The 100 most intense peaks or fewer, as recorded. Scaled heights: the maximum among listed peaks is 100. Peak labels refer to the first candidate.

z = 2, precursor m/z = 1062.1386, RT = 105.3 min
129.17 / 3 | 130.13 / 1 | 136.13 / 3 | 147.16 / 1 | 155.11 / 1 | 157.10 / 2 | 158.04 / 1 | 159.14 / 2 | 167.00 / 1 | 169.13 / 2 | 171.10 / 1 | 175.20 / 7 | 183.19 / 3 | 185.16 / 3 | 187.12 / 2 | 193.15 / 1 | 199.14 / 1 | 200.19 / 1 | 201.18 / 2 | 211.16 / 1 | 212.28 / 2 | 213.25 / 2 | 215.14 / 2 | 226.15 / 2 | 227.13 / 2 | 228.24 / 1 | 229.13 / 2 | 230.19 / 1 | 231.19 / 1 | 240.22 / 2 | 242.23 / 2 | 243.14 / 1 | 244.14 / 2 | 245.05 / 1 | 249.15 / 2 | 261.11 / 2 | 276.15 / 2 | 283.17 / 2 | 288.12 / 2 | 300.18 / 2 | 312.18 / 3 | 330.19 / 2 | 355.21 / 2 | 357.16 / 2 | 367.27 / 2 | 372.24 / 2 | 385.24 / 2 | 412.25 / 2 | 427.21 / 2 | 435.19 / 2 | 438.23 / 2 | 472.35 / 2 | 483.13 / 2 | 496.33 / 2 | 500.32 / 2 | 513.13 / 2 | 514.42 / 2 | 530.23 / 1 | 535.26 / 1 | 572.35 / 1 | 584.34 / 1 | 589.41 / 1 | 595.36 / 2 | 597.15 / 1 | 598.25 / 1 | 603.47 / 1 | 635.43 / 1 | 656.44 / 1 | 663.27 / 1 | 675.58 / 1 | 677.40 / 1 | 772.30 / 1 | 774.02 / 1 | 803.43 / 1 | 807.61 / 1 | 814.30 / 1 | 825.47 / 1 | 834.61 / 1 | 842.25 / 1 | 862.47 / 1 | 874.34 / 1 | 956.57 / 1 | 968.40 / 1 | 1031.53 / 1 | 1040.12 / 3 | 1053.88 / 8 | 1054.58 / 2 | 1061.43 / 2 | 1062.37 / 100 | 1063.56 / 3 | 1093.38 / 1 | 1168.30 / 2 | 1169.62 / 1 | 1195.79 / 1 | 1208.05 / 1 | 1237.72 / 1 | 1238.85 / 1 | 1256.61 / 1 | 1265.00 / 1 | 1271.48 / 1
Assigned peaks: no assignments
Leading candidate: none found
Neutral mass: 2122.263 Da

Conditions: The sample material stems from Mycolicibacterium smegmatis. Recorded for this sample: material: whole cells; medium: Middlebrook 7H9; time: mid-exponential phase (OD600 0.8); genotype: wild type. Proteolysis: trypsin. Recorded on Orbitrap Fusion. The fragment scans are low resolution (about ±0.5 m/z).